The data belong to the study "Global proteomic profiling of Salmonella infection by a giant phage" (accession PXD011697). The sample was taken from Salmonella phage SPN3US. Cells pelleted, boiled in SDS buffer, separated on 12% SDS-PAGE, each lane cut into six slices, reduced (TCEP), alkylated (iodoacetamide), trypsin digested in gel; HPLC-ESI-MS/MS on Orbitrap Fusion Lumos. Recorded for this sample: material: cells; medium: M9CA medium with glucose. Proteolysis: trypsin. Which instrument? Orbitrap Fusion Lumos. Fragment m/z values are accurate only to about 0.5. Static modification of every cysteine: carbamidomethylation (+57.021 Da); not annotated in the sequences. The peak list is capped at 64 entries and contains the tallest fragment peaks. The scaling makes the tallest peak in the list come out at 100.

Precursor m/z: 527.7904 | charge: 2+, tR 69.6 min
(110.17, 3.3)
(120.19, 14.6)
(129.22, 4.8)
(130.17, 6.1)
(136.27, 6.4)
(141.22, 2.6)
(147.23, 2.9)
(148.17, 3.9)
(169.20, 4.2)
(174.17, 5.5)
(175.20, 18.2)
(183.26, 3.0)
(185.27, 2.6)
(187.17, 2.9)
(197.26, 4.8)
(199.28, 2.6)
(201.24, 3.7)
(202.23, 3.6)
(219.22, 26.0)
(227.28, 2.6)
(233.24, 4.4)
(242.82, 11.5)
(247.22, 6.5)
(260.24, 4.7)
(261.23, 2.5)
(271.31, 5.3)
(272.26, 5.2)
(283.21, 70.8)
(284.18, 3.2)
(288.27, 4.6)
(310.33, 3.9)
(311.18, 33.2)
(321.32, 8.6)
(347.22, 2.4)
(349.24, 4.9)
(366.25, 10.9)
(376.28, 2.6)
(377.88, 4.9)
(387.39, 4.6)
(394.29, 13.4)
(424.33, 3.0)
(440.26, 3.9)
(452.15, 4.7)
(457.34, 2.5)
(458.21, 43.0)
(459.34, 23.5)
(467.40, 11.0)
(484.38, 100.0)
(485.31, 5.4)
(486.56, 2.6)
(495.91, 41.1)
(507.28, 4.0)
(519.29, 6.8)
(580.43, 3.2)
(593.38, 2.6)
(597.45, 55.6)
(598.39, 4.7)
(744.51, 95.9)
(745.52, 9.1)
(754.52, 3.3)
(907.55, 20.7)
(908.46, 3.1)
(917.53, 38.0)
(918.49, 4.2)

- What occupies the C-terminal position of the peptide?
  Arginine, i.e. R.

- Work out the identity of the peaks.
  y1 +R	175.20
y2 +I	288.27
y3 +V	387.39
y4 +P	484.38
y4(2+)	242.82
y5 +L	597.45
y6 +F	744.51
y7 +Y	907.55
b2 +M[+15.9949]Y	311.18
b3 +F	458.21
y2-NH3	271.31
y4-NH3	467.40
y5-NH3	580.43
b3-H2O	440.26
a2	283.21
immonium F	120.19
y4 iso1	485.31
y5 iso1	598.39
y6 iso1	745.52
y7 iso1	908.46

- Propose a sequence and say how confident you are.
  1) M[+15.9949]YFLPVIR [99%]

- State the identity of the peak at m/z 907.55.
  The signal at m/z 907.55 corresponds to y7, namely the last 7 residues (YFLPVIR), charge 1+.

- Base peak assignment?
  At m/z 484.38: y4, corresponding to the last 4 residues (PVIR), charge 1+.

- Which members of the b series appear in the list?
  b2 and b3.